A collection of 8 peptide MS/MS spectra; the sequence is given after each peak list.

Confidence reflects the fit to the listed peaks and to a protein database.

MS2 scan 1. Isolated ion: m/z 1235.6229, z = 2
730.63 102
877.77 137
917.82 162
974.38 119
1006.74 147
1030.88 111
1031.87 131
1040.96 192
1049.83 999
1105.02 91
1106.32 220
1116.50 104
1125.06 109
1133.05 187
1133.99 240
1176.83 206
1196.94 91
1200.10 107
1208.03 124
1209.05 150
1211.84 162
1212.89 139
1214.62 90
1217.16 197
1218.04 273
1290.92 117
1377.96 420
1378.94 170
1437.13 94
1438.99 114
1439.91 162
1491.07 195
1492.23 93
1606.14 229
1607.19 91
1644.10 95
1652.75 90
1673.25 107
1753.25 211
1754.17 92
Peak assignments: 877.77 is y9, 1006.74 is y10 +E, 1176.83 is y12 +GL, 1290.92 is y13 +N, 1377.96 is y14 +S, 1491.07 is y15 +I, 1606.14 is y16 +D, 1753.25 is y17 +F, 1049.83 is y20 2+ +PTF, 1106.32 is y21 2+ +I, 1040.96 is y20-H2O 2+, 1378.94 is y14 isotope, 1492.23 is y15 isotope, 1607.19 is y16 isotope, 1754.17 is y17 isotope
Proposed peptides: {"ASTIPTFFDISNGLEGSLSSALDK": 0.90}

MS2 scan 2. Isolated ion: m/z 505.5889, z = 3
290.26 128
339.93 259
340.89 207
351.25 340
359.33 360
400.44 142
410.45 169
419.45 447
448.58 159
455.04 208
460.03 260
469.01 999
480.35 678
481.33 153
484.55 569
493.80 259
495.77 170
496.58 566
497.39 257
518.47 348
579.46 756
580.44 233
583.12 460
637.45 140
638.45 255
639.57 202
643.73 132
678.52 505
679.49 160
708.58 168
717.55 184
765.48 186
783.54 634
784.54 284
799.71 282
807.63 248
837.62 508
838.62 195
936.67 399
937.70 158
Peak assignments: 351.25 is y3 +GM[+15.9949]K, 480.35 is y4 +E, 579.46 is y5 +V, 290.26 is y5 2+, 678.52 is y6 +V, 339.93 is y6 2+, 807.63 is y7 +E, 708.58 is b6, 837.62 is b7 +E, 419.45 is b7 2+, 936.67 is b8 +V, 469.01 is b8 2+, 518.47 is b9 2+ +V, 583.12 is b10 2+ +E, 410.45 is b7-H2O 2+, 460.03 is b8-H2O 2+, 481.33 is y4 isotope, 580.44 is y5 isotope, 679.49 is y6 isotope, 838.62 is b7 isotope, 937.70 is b8 isotope
Proposed peptides: {"TLHNELEVVEGM[+15.9949]K": 0.90}

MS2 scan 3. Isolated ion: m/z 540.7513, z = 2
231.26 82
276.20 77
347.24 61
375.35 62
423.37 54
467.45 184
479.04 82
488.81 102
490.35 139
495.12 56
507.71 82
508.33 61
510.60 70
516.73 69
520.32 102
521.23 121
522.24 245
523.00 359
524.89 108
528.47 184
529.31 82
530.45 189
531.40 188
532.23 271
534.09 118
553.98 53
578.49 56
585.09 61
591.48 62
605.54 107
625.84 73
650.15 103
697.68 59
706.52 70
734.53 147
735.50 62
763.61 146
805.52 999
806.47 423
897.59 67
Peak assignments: 375.35 is y3 +EAR, 490.35 is y4 +D, 605.54 is y5 +D, 734.53 is y6 +E, 805.52 is y7 +A, 467.45 is y8 2+ +K, 276.20 is b2 +FK, 347.24 is b3 +A, 591.48 is b5 +ED, 706.52 is b6 +D, 532.23 is p-H2O 2+, 735.50 is y6 isotope, 806.47 is y7 isotope
Proposed peptides: {"FKAEDDEAR": 0.99}

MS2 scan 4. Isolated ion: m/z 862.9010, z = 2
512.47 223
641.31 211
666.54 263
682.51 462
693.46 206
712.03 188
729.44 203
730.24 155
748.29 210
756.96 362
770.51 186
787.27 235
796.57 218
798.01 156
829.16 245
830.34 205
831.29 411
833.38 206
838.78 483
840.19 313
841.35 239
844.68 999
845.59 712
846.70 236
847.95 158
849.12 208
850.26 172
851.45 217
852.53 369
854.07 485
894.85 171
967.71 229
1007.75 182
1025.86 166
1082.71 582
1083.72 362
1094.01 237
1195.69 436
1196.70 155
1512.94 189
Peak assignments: 682.51 is y5, 852.53 is y7 +GI, 967.71 is y8 +D, 1082.71 is y9 +D, 1195.69 is y10 +I, 1512.94 is y13 +TSE, 756.96 is y13 2+, 512.47 is b5-H2O, 854.07 is p-H2O 2+, 1083.72 is y9 isotope, 1196.70 is y10 isotope
Proposed peptides: {"IVTSEIDDGINDDYR": 0.90}

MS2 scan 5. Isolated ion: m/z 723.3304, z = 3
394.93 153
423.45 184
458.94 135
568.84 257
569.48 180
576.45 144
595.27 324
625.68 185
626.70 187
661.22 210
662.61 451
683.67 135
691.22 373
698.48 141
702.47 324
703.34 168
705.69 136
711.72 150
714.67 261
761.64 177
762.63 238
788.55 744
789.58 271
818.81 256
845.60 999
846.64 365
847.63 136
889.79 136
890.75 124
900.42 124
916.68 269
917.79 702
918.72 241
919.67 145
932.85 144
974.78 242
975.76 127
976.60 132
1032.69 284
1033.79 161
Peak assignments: 576.45 is y5, 788.55 is y7 +PD, 394.93 is y7 2+, 845.60 is y8 +G, 423.45 is y8 2+, 916.68 is y9 +A, 458.94 is y9 2+, 568.84 is y11 2+ +GY, 625.68 is y12 2+ +I, 661.22 is y13 2+ +A, 818.81 is y15 2+ +WE, 917.79 is y17 2+ +PT, 974.78 is y18 2+ +N, 1032.69 is b9, 662.61 is b12 2+ +GYA, 691.22 is b13 2+ +G, 702.47 is b6-NH3, 703.34 is b6-NH3 isotope, 789.58 is y7 isotope, 846.64 is y8 isotope, 1033.79 is b9 isotope
Proposed peptides: {"GYNPTWEAIGYAGPDPNSMK": 0.99}

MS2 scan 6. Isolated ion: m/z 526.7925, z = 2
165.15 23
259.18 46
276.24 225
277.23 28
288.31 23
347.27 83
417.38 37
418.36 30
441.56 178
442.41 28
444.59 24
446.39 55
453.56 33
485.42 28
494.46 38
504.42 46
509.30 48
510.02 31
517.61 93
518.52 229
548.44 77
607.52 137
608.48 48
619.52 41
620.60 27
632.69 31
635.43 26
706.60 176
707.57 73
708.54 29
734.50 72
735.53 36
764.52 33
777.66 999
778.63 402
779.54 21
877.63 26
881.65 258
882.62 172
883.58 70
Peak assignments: 494.46 is y4, 607.52 is y5 +I, 706.60 is y6 +V, 777.66 is y7 +A, 453.56 is y8 2+ +Q, 276.24 is b2 +FQ, 347.27 is b3 +A, 446.39 is b4 +V, 259.18 is b2-NH3, 608.48 is y5 isotope, 707.57 is y6 isotope, 778.63 is y7 isotope
Proposed peptides: {"FQAVIEAFK": 0.99}

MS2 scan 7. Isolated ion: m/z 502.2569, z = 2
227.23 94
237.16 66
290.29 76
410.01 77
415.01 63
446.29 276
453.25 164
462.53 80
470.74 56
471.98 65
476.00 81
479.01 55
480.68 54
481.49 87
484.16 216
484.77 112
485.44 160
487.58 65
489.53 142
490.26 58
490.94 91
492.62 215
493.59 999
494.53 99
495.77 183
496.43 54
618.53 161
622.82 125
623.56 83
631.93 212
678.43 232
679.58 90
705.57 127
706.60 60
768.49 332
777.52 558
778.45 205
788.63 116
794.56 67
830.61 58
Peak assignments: 290.29 is y2 +DR, 462.53 is y4 +GD, 678.43 is y6 +DT, 777.52 is y7 +V, 227.23 is b2 +LL, 493.59 is p-H2O 2+, 679.58 is y6 isotope, 778.45 is y7 isotope
Proposed peptides: {"LLVDTGDDR": 0.99}

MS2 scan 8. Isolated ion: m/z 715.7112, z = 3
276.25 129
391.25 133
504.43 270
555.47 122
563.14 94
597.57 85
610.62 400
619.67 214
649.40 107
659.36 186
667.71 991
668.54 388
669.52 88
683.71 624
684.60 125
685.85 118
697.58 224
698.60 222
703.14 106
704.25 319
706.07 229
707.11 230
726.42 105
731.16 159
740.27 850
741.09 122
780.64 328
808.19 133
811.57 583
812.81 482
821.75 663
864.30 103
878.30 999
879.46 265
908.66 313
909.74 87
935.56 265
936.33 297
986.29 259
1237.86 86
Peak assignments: 276.25 is y2 +TR, 504.43 is y4 +LD, 780.64 is y6 +LY, 597.57 is b5, 811.57 is b7 +TL, 563.14 is b10 2+ +PES, 683.71 is b12 2+ +LQ, 740.27 is b13 2+ +L, 821.75 is b14 2+ +Y, 878.30 is b15 2+ +L, 935.56 is b16 2+ +D, 986.29 is b17 2+ +T, 649.40 is y5-H2O, 731.16 is b13-H2O 2+, 610.62 is b11-H2O 2+ or y10-H2O 2+, 619.67 is y10 2+ or b11 2+, 667.71 is y11 2+ or y5, 908.66 is y7 or b8, 1237.86 is y10 or b11
Proposed peptides: {"DRPDLTLPESLQLYLDTR": 0.99}

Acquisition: The material is from Selaginella moellendorffii. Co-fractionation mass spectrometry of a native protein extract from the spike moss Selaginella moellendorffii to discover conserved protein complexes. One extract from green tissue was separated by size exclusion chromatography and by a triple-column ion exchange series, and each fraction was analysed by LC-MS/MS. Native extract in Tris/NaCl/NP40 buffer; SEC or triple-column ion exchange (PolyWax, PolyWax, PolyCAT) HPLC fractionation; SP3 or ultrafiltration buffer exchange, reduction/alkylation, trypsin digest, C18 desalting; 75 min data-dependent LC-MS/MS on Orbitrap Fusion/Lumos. For digestion, trypsin was used. Measurements were performed with Orbitrap Fusion Lumos as the instrument. The fragment scans are low resolution (about ±0.5 m/z).